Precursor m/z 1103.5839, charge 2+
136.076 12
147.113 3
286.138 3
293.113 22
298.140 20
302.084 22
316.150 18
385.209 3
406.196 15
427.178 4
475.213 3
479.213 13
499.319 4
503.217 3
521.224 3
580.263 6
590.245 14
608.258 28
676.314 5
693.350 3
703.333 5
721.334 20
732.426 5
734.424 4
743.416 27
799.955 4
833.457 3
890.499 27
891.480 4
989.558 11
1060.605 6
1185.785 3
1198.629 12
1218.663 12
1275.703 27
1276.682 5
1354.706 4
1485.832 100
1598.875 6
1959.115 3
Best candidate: DSLYELPLGGTAVGTGLNTTVK
Confidence: high
Mass error: +0.2 ppm | Intensity explained: 82% | Taxon: Liquorilactobacillus hordei | Order not fixed by the main ion series: D1-L3, P7-L8, G10-T11, G16-V21
Peak identities: 136.076 is Imm-Y, 147.113 is y1, 293.113 is YE internal, 298.140 is b3-H2O, 316.150 is b3, 406.196 is LYE internal, 479.213 is b4, 580.263 is a5, 590.245 is b5-H2O, 608.258 is b5, 693.350 is a6, 703.333 is b6-H2O, 721.334 is b6, 732.426 is y7, 734.424 is y16-H2O^2, 743.416 is y16^2, 799.955 is y17^2, 833.457 is y8, 890.499 is y9, 989.558 is y10, 1060.605 is y11, 1218.663 is y13, 1275.703 is y14, 1485.832 is y16

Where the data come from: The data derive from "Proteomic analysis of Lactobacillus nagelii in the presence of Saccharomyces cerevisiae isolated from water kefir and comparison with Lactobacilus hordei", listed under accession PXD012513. Enzyme: trypsin. Which instrument and fragmentation? Q Exactive HF and HCD.